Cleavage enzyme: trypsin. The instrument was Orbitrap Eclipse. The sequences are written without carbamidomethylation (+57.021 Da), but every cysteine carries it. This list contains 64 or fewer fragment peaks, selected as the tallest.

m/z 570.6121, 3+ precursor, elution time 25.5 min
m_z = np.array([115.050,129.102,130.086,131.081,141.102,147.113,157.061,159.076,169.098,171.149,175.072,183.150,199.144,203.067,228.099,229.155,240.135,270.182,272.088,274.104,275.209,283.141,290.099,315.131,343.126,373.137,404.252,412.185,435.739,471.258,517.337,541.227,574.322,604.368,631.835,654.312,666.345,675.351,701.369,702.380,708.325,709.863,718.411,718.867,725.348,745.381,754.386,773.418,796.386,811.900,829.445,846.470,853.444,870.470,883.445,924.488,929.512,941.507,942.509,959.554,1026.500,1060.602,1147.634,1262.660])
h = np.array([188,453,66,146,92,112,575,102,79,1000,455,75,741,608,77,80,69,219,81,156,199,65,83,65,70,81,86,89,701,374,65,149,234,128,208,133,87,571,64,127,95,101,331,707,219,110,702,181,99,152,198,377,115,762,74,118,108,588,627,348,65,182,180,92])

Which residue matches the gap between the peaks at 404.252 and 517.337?
Difference 113.085, in line with leucine or isoleucine (L/I) (residue mass 113.084).

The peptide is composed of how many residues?
16 residues.

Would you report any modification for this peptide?
Modifications to report: none.

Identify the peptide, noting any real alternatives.
SDASSDSTLQNSLEKK
Match probability: 0.99
Competing matches: n/a

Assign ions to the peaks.
y(1)-H2O: 129.102
y(1)-NH3: 130.086
internal AS-CO: 131.081
y(1): 147.113
internal AS: 159.076
a(2): 175.072
b(2): 203.067
internal SSD-H2O: 272.088
b(3): 274.104
y(2): 275.209
internal SSD: 290.099
b(4)-H2O: 343.126
y(3): 404.252
y(4): 517.337
y(10)(2+): 574.322
y(5): 604.368
y(11)(2+): 631.835
y(12)-H2O(2+): 666.345
y(12)(2+): 675.351
y(13)-H2O(2+): 709.863
y(6): 718.411
y(13)(2+): 718.867
y(14)-H2O(2+): 745.381
y(14)(2+): 754.386
y(15)(2+): 811.900
y(7)-NH3: 829.445
y(7): 846.470
y(8): 959.554
y(9): 1060.602
y(10): 1147.634
y(11): 1262.660